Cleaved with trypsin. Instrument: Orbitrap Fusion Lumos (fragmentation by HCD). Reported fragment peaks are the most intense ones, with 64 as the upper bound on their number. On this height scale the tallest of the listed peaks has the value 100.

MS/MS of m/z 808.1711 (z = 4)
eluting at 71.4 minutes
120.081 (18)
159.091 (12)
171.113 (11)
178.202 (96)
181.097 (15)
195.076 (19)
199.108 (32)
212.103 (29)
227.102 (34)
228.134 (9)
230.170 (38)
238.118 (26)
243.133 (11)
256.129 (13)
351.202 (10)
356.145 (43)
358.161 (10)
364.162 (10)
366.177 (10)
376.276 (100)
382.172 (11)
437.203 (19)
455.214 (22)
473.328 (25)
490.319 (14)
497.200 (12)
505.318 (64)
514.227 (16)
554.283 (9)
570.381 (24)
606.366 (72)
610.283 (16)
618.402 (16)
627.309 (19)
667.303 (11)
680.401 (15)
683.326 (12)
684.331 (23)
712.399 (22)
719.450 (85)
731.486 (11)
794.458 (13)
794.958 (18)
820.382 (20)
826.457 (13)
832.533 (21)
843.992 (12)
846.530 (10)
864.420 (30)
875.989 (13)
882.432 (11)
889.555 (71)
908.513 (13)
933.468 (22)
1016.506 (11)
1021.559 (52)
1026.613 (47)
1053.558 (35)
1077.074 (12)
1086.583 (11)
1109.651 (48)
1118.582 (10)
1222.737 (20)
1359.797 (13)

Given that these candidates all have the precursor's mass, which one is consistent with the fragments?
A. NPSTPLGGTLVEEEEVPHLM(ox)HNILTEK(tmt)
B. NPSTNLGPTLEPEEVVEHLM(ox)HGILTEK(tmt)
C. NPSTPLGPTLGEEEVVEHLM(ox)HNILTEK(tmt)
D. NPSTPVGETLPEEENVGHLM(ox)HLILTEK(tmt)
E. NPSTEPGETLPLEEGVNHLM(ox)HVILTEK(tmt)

B
Looking at matched b and y ions, we get 6 for A, 16 for B, 6 for C, 6 for D and 6 for E.

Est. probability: 95%
Explained peaks: 376.276 = y1; 505.318 = y2; 606.366 = y3; 719.450 = y4; 832.533 = y5; 889.555 = y6; 1026.613 = y7; 712.399 = y10^2+; 826.457 = y12^2+; 875.989 = y13^2+; 1053.558 = y16^2+; 212.103 = b2; 514.227 = b5; 627.309 = b6; 684.331 = b7; 882.432 = b9; 1109.651 = y8-CH4SO; 1222.737 = y9-CH4SO; 1359.797 = y10-CH4SO; 680.401 = y10-CH4SO^2+; 794.458 = y12-CH4SO^2+; 843.992 = y13-CH4SO^2+; 1021.559 = y16-CH4SO^2+; 195.076 = b2-NH3; 382.172 = b4-H2O; 497.200 = b5-NH3; 610.283 = b6-NH3; 667.303 = b7-NH3; 864.420 = b9-H2O; 171.113 = internal LG; 181.097 = internal PT-H2O; 199.108 = internal PT; 227.102 = internal EP; 228.134 = internal NL; 238.118 = internal GPT-H2O; 243.133 = internal LE; 256.129 = internal GPT; 356.145 = internal EPE; 358.161 = internal EEV; 366.177 = internal VEH; 455.214 = internal PEEV; 554.283 = internal PEEVV; 683.326 = internal PEEVVE; 230.170 = cleaved tag; 794.958 = y12-CH4SO^2+ isotope